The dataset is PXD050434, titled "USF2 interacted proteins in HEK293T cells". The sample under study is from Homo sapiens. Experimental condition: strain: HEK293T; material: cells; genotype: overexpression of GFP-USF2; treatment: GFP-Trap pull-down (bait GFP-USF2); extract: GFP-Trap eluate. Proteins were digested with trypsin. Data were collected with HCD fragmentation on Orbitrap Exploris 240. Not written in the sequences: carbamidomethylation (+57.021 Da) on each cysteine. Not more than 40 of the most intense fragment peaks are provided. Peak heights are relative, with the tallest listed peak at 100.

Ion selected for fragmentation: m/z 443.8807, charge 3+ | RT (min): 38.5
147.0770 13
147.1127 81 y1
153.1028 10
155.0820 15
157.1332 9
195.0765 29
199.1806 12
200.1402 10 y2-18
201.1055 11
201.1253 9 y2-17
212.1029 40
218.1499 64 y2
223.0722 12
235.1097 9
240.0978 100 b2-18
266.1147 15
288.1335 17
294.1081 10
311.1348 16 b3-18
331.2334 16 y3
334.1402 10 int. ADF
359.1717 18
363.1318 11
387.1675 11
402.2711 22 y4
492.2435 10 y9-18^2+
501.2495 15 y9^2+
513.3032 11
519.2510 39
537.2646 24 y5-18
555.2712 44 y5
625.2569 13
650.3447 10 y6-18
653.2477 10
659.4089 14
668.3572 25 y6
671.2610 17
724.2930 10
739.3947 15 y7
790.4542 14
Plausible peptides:
  EQADFALEALAK plus an aluminium ion in place of three protons (+23.958 Da), site not determined [45%]
  EQADFAIEALAK with an aluminium ion in place of three protons (+23.958 Da) (unlocalised) [45%]